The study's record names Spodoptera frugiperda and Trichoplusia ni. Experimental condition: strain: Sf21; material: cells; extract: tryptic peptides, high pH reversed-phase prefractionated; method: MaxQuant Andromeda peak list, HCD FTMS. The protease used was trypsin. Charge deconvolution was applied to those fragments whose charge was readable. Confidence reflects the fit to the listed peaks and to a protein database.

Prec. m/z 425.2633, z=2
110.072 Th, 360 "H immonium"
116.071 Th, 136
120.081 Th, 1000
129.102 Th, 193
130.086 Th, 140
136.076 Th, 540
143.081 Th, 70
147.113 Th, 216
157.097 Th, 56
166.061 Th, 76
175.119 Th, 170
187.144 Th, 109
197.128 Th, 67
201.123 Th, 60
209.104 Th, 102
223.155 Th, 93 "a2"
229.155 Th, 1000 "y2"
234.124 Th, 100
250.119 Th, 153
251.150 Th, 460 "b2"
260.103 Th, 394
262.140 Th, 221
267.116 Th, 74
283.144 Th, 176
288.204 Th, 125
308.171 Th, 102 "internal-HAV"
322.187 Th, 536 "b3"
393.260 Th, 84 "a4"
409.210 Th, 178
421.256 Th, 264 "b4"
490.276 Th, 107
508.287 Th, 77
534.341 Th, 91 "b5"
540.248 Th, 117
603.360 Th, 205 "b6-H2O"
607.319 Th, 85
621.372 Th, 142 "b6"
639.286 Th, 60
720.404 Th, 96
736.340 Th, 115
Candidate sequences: {"LHAVLSPL": 0.98}
Monoisotopic mass: 848.5120 Da
Mass error: +0.1 ppm
Matched intensity: 40%
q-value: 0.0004
Specificity: one end was not made by the enzyme